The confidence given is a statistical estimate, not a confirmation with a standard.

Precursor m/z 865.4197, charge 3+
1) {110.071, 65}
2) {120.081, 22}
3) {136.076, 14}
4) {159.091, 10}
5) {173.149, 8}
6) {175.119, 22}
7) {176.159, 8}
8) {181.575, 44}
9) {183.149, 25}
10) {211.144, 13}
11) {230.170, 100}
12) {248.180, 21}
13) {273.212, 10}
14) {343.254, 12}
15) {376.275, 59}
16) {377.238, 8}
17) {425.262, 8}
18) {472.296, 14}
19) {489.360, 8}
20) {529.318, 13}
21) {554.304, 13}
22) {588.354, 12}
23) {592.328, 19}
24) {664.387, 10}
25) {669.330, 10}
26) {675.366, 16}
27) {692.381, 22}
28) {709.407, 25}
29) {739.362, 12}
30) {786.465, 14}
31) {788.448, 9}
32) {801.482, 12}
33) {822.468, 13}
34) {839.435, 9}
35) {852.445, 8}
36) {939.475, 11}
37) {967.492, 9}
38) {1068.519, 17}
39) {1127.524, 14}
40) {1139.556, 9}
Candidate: [+229.1629]-LEGYW[+3.9949]GEAQSLC[+57.0215]QAVDEHLR, good
PTMs: a TMT 6/10/11-plex tag on the N-terminus, oxidation to kynurenine on W5 and carbamidomethylation on C12; Precursor error: -2.4 ppm; Share of listed intensity explained: 51%; Backbone bonds with an ion: 14 of 19; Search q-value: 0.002; Taxon: Mus musculus
Interpreted peaks: 110.07 imm H | 136.08 imm Y | 159.09 imm W | 175.12 y_1 | 230.17 intact tag | 343.25 b_1 | 425.26 y_3 | 472.30 b_2 | 529.32 b_3 | 554.30 y_4 | 664.39 a_4 | 669.33 y_5 | 692.38 b_4 | 839.44 y_7 | 939.48 b_6 | 967.49 y_8 | 1068.52 b_7 | 1127.52 y_9 | 1139.56 b_8

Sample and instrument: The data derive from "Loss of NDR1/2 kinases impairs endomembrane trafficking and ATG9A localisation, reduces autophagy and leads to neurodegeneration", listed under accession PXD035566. Organism: Mus musculus. Experimental condition: strain: C57BL/6J background; material: hippocampus; time: postnatal day 20; extract: total proteome (phospho-enrichment flow-through), high-pH reversed-phase fraction; tmt mix: 5 control and 5 Ndr1/2 double knockout hippocampi; fraction: high-pH fraction 4. The enzyme used for digestion was trypsin. Which instrument and fragmentation? Orbitrap Eclipse and HCD.